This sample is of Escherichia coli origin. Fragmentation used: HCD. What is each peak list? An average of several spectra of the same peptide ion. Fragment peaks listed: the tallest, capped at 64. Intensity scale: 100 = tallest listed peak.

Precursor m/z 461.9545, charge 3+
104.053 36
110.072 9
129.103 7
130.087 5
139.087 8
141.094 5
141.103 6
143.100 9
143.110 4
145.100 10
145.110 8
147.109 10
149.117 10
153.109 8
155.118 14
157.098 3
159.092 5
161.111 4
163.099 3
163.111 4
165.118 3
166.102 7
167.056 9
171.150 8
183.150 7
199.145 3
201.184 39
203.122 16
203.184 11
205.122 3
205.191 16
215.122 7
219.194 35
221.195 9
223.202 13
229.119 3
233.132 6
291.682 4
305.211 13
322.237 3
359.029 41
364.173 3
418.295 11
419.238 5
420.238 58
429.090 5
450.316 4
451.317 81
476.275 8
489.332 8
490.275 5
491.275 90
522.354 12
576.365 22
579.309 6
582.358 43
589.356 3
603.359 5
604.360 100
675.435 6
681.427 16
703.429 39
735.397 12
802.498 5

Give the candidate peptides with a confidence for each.
(itraq8)-DALVVMK(itraq8), high, 99%

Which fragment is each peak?
Imm-M = 104.05, VV-CO internal = 171.15, VV internal = 199.15, y2++ = 291.68, whole tag = 305.21, b1+ = 420.24, y1+ = 451.32, b2+ = 491.28, a3+ = 576.37, y2+ = 582.36, b3+ = 604.36, a4+ = 675.44, y3+ = 681.43, b4+ = 703.43, b5+ = 802.50

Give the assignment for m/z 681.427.
The identity of the m/z 681.427 peak is y3+: the last 3 residues (VMK), charge 1+.

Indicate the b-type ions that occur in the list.
b1, b2, b3, b4 and b5.